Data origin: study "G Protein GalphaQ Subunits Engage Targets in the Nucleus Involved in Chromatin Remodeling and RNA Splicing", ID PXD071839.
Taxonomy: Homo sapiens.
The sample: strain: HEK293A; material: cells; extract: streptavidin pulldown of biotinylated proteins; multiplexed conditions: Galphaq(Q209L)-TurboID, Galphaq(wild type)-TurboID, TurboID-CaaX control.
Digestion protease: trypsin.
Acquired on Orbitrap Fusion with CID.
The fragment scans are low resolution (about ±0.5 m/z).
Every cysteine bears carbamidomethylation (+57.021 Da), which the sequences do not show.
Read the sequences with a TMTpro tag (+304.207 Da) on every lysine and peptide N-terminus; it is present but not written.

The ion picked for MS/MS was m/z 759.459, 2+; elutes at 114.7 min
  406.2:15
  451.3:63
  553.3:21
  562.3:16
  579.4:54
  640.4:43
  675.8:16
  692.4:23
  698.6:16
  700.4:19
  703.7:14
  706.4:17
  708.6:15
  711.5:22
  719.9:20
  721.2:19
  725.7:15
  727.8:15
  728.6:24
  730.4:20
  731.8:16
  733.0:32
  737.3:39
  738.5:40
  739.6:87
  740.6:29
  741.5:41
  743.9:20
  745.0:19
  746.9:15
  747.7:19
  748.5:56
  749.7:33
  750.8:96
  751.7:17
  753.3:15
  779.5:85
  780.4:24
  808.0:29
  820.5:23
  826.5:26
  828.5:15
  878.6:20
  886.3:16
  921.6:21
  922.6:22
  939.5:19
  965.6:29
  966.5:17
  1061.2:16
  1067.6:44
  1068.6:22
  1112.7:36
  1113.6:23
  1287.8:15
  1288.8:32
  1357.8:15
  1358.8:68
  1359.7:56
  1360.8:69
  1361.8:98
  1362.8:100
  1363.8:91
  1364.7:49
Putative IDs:
* TFSVSLQK [0.99]
Modified residues: only the fixed ones; Elemental formula: C57[13C]14H118N12[15N]4O19; Calculated monoisotopic mass: 1516.9110 Da; Bonds covered: 7 of 7; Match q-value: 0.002; Source protein: Exocyst complex component 6 (EXOC6, Q8TAG9); Organism: Homo sapiens; Precursor neutral mass: 1516.903 Da; Residues whose order the peaks leave open: none
What each peak is:
750.8,p-H2O++
739.6,b4
779.5,y4
451.3,y1
579.4,y2
1067.6,b7
640.4,b3
1112.7,y7
740.6,b4 M+1
965.6,y6
826.5,b5
780.4,y4 M+1
1113.6,y7 M+1
692.4,y3
711.5,a4
1068.6,b7 M+1
921.6,b6-H2O
553.3,b2
878.6,y5
939.5,b6
966.5,y6 M+1
406.2,b1